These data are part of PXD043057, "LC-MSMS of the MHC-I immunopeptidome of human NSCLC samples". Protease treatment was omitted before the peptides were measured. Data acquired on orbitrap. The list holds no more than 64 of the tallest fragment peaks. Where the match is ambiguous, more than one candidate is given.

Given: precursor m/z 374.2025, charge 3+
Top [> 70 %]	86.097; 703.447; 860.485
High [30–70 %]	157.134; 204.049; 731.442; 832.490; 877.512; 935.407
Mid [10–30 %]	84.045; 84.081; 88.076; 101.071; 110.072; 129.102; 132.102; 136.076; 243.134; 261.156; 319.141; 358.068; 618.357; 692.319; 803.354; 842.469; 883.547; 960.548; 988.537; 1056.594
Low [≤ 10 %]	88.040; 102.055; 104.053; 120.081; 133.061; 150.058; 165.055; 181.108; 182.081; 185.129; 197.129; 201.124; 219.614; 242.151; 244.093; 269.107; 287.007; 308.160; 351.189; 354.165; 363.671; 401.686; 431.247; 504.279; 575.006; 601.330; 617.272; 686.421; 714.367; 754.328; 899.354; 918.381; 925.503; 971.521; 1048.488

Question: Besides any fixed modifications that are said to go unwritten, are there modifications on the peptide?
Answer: Yes. Mods: oxidation on M8.

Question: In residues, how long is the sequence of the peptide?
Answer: Number of residues: 9.

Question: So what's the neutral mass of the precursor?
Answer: The value is 1119.586 Da, the product of (m/z − 1.00728) and 3.

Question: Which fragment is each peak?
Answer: y1 (132.10), b3 (351.19), b4(2+) (219.61), b6 (714.37), b7 (842.47), b8-CH4SO (925.50), Imm-K-NH3 (84.08), Imm-L/I (86.10), Imm-M (104.05), Imm-H (110.07), Imm-Y (136.08)

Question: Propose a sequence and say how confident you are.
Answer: GRHSLYKM(ox)L - 0.99

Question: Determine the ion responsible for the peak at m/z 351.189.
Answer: Ion b3 is the peak at m/z 351.189: the first 3 residues (GRH), charge 1+.

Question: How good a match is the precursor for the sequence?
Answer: The error is -0.2 ppm relative to the theoretical m/z of 374.2026.